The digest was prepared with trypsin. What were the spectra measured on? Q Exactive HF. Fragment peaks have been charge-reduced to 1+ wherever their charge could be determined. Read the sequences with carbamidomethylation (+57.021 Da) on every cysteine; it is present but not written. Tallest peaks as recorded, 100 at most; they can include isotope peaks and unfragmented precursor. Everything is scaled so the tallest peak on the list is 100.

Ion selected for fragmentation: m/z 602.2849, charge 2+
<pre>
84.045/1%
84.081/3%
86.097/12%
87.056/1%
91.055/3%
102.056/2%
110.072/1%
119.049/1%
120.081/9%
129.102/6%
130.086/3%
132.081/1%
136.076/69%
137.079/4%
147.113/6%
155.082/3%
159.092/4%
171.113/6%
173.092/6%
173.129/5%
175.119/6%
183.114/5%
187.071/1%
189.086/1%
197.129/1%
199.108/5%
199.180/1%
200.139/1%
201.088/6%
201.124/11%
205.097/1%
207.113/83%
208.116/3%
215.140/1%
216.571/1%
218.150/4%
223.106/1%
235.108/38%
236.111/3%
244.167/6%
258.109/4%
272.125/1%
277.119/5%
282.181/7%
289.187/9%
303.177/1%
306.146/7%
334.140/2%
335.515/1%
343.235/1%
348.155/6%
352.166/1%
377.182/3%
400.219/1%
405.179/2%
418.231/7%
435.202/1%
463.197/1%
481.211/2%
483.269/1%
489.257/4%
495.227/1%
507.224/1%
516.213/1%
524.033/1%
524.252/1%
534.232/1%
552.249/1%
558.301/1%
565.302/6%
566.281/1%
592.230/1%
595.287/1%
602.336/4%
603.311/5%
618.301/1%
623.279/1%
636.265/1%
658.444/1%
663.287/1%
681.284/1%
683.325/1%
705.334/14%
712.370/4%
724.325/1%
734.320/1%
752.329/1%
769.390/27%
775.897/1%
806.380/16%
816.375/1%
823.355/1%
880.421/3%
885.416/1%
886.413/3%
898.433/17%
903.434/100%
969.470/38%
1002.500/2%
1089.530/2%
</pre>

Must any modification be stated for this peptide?
No, none.

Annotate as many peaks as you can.
y1 +K at 147.11; y2 +A at 218.15; y3 +A at 289.19; y4 +E at 418.23; y5 +F at 565.30; y6 +F at 712.37; y7 +G at 769.39; y8 +E at 898.43; y9 +A at 969.47; b2 +AY at 235.11; b3 +A at 306.15; y1-H2O at 129.10; y1-NH3 at 130.09; y2-H2O at 200.14; y2-NH3 at 201.12; y4-H2O at 400.22; y8-H2O at 880.42; a2 at 207.11; AE-CO internal at 173.09; EG internal at 187.07; AE internal at 201.09; GF internal at 205.10; AEG internal at 258.11; EAA internal at 272.13; FE internal at 277.12; EGF internal at 334.14; FEA internal at 348.16; GFF internal at 352.17; AEGF internal at 405.18; EGFF internal at 481.21; FFEA internal at 495.23; Imm-E-H2O at 84.05; Imm-K-NH3 at 84.08; Imm-E at 102.06; Imm-F at 120.08; Imm-Y at 136.08; Imm-Y isotope at 137.08; a2 isotope at 208.12; b2 isotope at 236.11

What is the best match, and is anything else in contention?
* AYAEGFFEAAK (prob. 99%)

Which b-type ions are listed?
b2 and b3.

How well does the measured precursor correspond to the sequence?
Since the calculated m/z is 602.2877, the error works out to -4.6 ppm.